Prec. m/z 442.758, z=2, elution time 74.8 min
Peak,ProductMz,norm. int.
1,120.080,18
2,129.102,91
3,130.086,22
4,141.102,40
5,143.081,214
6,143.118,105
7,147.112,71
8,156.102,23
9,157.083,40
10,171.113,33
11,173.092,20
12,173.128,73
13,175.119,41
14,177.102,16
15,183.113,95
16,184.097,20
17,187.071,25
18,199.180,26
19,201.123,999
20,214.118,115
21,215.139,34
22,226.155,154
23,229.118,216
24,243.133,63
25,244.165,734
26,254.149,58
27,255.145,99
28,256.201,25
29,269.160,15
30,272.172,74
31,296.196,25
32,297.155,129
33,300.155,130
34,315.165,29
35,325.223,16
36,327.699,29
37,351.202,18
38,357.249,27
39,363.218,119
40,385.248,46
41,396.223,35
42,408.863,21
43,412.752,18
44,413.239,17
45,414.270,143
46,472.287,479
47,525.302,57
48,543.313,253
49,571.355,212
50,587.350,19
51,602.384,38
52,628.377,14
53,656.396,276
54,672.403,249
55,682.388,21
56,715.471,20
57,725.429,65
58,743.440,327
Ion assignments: y1 (147.112), y2 (244.165), y3 (357.249), y4 (414.270), y5 (543.313), y6 (656.396), y7^2 (385.248), b2 (229.118), y1-H2O (129.102), y1-NH3 (130.086), y2-H2O (226.155), y5-H2O (525.302), a2 (201.123), internal GL-CO (143.118), internal GL (171.113), internal EG (187.071), internal IE-CO (215.139), internal IE (243.133), internal IEG (300.155), internal LIEG (413.239)
Peptide: DLIEGLPK
Est. probability: 0.99
PTMs: none | Monoisotopic mass: 883.5015 Da | Share of listed intensity explained: 55% | Backbone bonds with an ion: 7 of 7 | Observed mass: 883.501 Da | Order not fixed by the main ion series: none

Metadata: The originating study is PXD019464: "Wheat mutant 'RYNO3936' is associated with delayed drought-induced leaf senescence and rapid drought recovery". Species sampled: Triticum aestivum. Sample conditions: material: leaf. Protein digestion was performed with trypsin. What were the spectra measured on? Orbitrap Fusion.